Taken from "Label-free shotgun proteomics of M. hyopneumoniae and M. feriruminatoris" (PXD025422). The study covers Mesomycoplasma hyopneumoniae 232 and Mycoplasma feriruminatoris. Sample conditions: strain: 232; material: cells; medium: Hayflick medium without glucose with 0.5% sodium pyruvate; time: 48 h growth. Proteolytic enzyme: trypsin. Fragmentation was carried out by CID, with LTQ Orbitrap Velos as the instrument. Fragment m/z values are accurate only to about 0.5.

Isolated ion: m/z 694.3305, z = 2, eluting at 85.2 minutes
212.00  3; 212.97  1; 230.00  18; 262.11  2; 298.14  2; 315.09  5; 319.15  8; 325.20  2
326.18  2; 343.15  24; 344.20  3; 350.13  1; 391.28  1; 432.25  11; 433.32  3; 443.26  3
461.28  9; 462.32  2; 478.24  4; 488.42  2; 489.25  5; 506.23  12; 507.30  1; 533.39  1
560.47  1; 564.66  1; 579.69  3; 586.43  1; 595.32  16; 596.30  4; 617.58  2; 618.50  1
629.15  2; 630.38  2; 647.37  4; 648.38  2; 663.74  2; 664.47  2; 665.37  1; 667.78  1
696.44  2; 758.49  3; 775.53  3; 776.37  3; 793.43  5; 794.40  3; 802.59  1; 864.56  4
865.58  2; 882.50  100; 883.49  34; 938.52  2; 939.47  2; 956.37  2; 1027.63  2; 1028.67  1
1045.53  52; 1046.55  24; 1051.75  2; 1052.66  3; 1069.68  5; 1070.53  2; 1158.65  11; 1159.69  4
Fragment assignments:
y7: 882.50
y8: 1045.53
y7+i: 883.49
b3: 343.15
y8+i: 1046.55
b2: 230.00
y5: 595.32
b4: 506.23
y9: 1158.65
y4: 432.25
y3: 319.15
b4-17: 489.25
b8: 1069.68
a3: 315.09
b6: 793.43
y9+i: 1159.69
y5+i: 596.30
a4: 478.24
y7-18: 864.56
b2-18: 212.00
b6-17: 776.37
y4+i: 433.32
b6+i: 794.40
b3-18: 325.20
y8-18: 1027.63
y7-18+i: 865.58
b8+i: 1070.53
b4+i: 507.30
y8-18+i: 1028.67
First choice: DNLYWTYLGDK (99%)
Modifications: none; Formula: C65H90N14O20; Matched intensity: 83%; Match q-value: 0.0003; Taxon: Mesomycoplasma hyopneumoniae; Measured neutral mass: 1386.646 Da